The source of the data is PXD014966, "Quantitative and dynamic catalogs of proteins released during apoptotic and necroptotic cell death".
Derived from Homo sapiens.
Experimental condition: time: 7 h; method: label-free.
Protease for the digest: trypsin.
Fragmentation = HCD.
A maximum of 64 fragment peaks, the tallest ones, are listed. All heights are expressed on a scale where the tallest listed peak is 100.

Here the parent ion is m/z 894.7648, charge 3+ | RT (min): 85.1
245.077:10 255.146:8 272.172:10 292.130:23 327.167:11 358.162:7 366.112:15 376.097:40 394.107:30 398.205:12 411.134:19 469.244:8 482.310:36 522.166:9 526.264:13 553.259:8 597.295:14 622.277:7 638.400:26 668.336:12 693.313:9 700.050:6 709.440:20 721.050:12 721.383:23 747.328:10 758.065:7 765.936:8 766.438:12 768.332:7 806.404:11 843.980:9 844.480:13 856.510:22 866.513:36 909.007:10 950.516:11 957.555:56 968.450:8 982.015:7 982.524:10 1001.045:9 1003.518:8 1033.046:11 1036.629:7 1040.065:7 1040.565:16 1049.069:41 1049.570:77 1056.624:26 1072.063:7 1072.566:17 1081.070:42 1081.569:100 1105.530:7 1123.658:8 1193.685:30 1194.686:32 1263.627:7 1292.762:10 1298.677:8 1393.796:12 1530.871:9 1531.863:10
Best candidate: C(pyrocam)SYQPTM(ox)EGVHTVHVTFAGVPIPR 0.70; else something else 0.30
Fragment assignments: 272.172 [y2]; 482.310 [y4]; 638.400 [y6]; 709.440 [y7]; 856.510 [y8]; 957.555 [y9]; 1056.624 [y10]; 1193.685 [y11]; 1292.762 [y12]; 1393.796 [y13]; 1530.871 [y14]; 765.936 [y14^2]; 843.980 [y16^2]; 982.015 [y18^2]; 1081.070 [y20^2]; 394.107 [b3]; 522.166 [b4]; 255.146 [y2-17]; 1049.069 [y20-64^2]; 1072.063 [y20-18^2]; 1072.566 [y20-17^2]; 376.097 [b3-18]; 366.112 [a3]; 327.167 [QPT internal]; 766.438 [y14^2 M+1]; 844.480 [y16^2 M+1]; 982.524 [y18^2 M+1]; 1049.570 [y20-64^2 M+1]; 1081.569 [y20^2 M+1]; 1194.686 [y11 M+1]; 1531.863 [y14 M+1]